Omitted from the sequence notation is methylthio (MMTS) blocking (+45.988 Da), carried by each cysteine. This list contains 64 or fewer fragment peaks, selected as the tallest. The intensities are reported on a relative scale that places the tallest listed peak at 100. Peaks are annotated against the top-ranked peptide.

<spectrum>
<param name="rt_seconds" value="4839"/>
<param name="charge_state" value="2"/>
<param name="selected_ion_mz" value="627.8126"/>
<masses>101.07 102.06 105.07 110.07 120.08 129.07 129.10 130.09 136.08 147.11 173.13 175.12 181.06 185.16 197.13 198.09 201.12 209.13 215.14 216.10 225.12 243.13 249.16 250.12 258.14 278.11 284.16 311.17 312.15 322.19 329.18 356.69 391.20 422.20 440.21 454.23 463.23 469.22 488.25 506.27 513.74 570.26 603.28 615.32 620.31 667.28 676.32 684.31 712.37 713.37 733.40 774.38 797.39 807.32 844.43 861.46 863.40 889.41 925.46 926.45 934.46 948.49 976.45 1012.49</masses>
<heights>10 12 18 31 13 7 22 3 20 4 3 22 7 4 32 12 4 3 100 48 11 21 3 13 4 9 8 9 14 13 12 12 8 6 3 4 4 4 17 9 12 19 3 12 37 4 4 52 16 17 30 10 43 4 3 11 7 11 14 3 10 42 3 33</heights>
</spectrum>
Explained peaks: 175.12 [y1 +R] | 322.19 [y2 +F] | 469.22 [y3 +M[+15.9949]] | 570.26 [y4 +T] | 684.31 [y5 +N] | 797.39 [y6 +L] | 925.46 [y7 +Q] | 463.23 [y7^2+] | 1012.49 [y8 +S] | 243.13 [b2 +EI] | 506.27 [y4-CH4SO] | 620.31 [y5-CH4SO] | 667.28 [y5-NH3] | 733.40 [y6-CH4SO] | 861.46 [y7-CH4SO] | 454.23 [y7-H2O^2+] | 948.49 [y8-CH4SO] | 225.12 [b2-H2O] | 312.15 [b3-H2O] | 440.21 [b4-H2O] | 102.06 [a1] | 215.14 [a2] | 173.13 [internal IS-CO] | 198.09 [internal SQ-H2O] | 201.12 [internal IS] | 216.10 [internal SQ] | 311.17 [internal ISQ-H2O] | 329.18 [internal ISQ] | 101.07 [imm(Q)] | 120.08 [imm(F)]
Potential peptides:
* EISQLNTM[+15.9949]FR: confident
Mods: oxidation on M8 | Calculated monoisotopic mass: 1253.6074 Da | Precursor mass error: +2.6 ppm | Backbone bonds with an ion: 8 of 9 | Precursor neutral mass: 1253.611 Da | Order taken from the database: E1-I2

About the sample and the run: Source organism: Saccharomyces cerevisiae. Sample conditions: material: whole cell lysate, affinity pulldown eluate; medium: YPD; time: mid-exponential phase. For digestion, trypsin was used. Source instrument: Q Exactive.